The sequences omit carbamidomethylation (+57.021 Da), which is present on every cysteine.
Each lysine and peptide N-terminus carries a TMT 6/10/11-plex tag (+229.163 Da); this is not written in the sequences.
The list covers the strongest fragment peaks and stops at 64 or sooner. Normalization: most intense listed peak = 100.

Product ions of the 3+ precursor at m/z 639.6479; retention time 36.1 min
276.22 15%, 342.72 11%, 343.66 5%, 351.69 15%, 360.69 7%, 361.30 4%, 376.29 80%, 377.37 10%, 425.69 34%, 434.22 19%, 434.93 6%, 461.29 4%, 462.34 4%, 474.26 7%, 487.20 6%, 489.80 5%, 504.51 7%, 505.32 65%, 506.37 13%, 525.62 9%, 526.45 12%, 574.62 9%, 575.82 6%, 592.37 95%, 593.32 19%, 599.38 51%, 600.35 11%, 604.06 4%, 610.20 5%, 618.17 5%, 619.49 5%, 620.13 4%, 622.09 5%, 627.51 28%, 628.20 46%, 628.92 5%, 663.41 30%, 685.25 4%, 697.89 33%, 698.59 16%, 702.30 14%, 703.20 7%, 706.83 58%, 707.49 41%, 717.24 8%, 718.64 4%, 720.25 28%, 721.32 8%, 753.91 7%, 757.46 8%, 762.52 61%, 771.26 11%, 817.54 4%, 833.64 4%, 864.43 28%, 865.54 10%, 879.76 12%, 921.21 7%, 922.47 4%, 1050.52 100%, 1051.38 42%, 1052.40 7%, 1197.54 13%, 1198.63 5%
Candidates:
#1 EGADDFGEFQSEK 99%
Theoretical neutral mass: 1915.9205 Da; Error: +0.7 ppm; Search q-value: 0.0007; Source protein: Synergin gamma (Synrg, Q5SV85); Protein positions: 1011-1023; Taxon: Mus musculus; Measured neutral mass: 1915.922 Da; Order not shown by the fragments: E1-A3
What each peak is: 360.69 y4²⁺, 376.29 y1, 377.37 y1+i, 434.22 y5²⁺, 461.29 b7²⁺, 487.20 b3, 489.80 y6-H2O²⁺, 505.32 y2, 506.37 y2+i, 525.62 b8²⁺, 592.37 y3, 593.32 y3+i, 599.38 b9²⁺, 663.41 b10²⁺, 697.89 b11-H2O²⁺, 706.83 b11²⁺, 717.24 b5, 762.52 b12-H2O²⁺, 864.43 b6, 865.54 b6+i, 1050.52 b8, 1051.38 b8+i, 1197.54 b9, 1198.63 b9+i

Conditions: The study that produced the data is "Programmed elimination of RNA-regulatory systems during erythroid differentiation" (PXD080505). The study's record names Homo sapiens and Mus musculus. The study asks how the CTLH (GID) ubiquitin ligase complex, directed by YPEL5, eliminates RNA-regulatory proteins during late erythropoiesis. These runs are the 12 basic reversed-phase fractions of one TMT-multiplexed proteomics experiment on sorted blood reticulocytes, apparently comparing mice deficient in UBE2H or MAEA (CTLH pathway components) with controls. Sample conditions: material: sorted blood reticulocytes; method: TMT multiplexed, SPS-MS3 with FAIMS; fraction: BPRP fraction 04. Proteins were digested with trypsin. Precursors were fragmented using CID. Fragment masses are of low resolution, good to about 0.5 m/z.